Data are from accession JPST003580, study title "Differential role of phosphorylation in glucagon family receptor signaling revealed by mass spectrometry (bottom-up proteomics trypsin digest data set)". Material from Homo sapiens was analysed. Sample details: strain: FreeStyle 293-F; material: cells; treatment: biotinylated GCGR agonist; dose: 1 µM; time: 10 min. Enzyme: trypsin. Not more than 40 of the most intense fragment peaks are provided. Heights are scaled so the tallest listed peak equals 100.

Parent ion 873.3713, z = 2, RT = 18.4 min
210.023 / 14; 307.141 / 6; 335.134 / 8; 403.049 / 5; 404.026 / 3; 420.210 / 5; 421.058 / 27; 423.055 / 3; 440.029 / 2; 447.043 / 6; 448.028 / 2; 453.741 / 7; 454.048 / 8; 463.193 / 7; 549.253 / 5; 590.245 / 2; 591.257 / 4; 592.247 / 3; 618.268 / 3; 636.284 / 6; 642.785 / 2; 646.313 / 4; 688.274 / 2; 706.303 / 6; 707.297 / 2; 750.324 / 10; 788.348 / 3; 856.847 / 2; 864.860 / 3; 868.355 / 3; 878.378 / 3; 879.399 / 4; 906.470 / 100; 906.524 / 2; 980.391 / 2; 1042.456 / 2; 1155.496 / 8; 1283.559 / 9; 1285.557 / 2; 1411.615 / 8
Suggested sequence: [Carbamidomethyl]-NYQQNYQNSESGEK (moderate, 70%); else something unlisted (very low, 30%)
Neutral mass: 1744.728 Da
Peak labels: 420.21 y4, 549.25 y5, 636.28 y6, 750.32 y7, 878.38 y8, 1155.50 y10, 1283.56 y11, 1411.62 y12, 706.30 y12^2+, 335.13 b2, 463.19 b3, 591.26 b4, 868.36 b6, 618.27 y6-H2O, 688.27 b5-NH3, 307.14 a2, 864.86 prec-NH3^2+